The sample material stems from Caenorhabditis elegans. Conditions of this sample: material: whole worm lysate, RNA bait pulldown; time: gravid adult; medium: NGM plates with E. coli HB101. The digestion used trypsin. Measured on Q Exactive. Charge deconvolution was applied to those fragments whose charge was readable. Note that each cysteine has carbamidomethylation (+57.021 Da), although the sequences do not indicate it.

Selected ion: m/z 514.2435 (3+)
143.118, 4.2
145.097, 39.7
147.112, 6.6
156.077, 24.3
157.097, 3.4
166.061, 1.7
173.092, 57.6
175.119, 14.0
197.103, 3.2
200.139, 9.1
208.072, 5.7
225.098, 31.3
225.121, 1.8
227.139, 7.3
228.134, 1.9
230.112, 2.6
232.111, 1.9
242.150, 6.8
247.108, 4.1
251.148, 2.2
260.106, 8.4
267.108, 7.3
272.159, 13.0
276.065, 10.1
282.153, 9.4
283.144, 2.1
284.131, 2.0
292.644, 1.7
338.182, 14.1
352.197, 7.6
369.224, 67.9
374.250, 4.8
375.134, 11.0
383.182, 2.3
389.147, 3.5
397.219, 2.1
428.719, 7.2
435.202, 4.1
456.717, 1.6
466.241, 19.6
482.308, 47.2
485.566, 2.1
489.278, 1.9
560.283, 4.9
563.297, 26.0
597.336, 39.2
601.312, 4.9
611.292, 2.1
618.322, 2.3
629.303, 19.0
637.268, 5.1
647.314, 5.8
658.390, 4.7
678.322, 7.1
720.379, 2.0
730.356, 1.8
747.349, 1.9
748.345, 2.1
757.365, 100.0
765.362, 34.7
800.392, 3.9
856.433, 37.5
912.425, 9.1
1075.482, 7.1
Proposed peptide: SHLQYFSDMREK 99%
Intensity explained: 25%; Cleavages seen: 8 of 11; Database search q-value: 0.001; Protein: WD repeat-containing protein 44 (sym-4, G5EEV4); Order not shown by the fragments: S1-H2, M9-E11
Peak assignments:
y1+	147.112
a2+	197.103
b2+	225.098
y4++	282.153
b3+	338.182
y6++	383.182
y7++	456.717
b4+	466.241
y4+	563.297
a5+	601.312
b5-H2O+	611.292
b5+	629.303
y5+	678.322
y6-H2O+	747.349
y6+	765.362
y7+	912.425
y8+	1075.482